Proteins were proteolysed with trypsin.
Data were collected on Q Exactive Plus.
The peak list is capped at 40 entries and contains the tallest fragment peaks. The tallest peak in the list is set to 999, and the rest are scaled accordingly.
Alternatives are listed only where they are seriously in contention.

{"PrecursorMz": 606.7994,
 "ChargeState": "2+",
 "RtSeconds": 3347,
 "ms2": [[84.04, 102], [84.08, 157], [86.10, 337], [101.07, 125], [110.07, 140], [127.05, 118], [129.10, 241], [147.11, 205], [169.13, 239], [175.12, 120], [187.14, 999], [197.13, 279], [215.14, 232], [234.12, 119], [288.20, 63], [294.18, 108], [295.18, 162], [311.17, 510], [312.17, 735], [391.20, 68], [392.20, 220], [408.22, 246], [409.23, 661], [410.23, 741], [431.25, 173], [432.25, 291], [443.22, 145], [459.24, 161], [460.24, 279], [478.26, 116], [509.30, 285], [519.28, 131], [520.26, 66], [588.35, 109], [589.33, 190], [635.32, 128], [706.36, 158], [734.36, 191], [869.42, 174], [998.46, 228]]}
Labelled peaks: 147.11: y1 +K | 635.32: y5 | 706.36: y6 +A | 869.42: y7 +Y | 998.46: y8 +E | 215.14: b2 +TL | 129.10: y1-H2O | 197.13: b2-H2O | 187.14: a2 | 84.04: imm(E-H2O) | 84.08: imm(K-NH3) | 86.10: imm(L/I) | 101.07: imm(Q)
Plausible peptides:
* TLEYAMQQTK [99%]
Elemental formula: C52H85N13O18S | Monoisotopic mass: 1211.5856 Da | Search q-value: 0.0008 | Specificity: one end was not made by the enzyme